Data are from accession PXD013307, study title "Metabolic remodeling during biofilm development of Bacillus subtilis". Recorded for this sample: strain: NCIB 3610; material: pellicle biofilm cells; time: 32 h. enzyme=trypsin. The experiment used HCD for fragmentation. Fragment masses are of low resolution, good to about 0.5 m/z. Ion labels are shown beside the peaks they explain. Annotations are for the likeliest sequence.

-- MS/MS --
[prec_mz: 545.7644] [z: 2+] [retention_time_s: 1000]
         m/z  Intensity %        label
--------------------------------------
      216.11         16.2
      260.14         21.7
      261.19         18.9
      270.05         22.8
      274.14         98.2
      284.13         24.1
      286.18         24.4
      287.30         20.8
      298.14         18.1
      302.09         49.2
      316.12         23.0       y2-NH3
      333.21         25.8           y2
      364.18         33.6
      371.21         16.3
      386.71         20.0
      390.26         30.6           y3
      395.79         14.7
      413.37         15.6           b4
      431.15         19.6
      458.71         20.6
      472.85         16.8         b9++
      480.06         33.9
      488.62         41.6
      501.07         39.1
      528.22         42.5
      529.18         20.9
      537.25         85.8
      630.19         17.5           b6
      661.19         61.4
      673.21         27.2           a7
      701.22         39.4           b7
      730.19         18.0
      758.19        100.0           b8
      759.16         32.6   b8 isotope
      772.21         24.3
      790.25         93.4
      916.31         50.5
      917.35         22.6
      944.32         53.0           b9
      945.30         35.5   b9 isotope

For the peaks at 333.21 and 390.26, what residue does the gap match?
With a residue mass of 57.02, glycine (G) matches the gap of 57.05.

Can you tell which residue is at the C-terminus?
Lysine (K)

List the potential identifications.
RAANC[Carbamidomethyl]GAGWK
Match probability: 99%
Other candidates: -

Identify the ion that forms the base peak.
At m/z 758.19 the ion is b8, which denotes the first 8 residues (RAANCGAG), charge 1+.

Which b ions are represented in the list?
b4, b6, b7, b8 and b9.